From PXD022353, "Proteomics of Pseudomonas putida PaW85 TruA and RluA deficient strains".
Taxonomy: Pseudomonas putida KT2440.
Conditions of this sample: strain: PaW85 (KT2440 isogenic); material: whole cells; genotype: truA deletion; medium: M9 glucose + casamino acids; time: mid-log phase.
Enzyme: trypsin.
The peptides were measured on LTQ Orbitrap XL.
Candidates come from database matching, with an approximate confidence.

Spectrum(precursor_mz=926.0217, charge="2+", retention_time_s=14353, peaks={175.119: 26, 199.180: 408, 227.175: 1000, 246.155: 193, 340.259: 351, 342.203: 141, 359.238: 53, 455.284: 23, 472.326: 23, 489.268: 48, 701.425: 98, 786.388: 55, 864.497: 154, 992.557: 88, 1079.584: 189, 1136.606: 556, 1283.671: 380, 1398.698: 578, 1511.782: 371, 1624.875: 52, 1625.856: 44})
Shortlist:
* ILILDFGSQYTQLIAR (prob. 0.99)
PTMs: none | Formula: C86H139N21O24 | Calculated mass: 1850.0302 Da | Mass error: -0.7 ppm | Bonds covered: 13 of 15 | Precursor neutral mass: 1850.029 Da
Identified fragments: {"175.119": "y1", "199.180": "a2", "227.175": "b2", "246.155": "y2", "340.259": "b3", "342.203": "ILD internal", "359.238": "y3", "455.284": "LILD internal", "472.326": "y4", "489.268": "ILDF internal", "701.425": "y6", "864.497": "y7", "992.557": "y8", "1079.584": "y9", "1136.606": "y10", "1283.671": "y11", "1398.698": "y12", "1511.782": "y13", "1624.875": "y14"}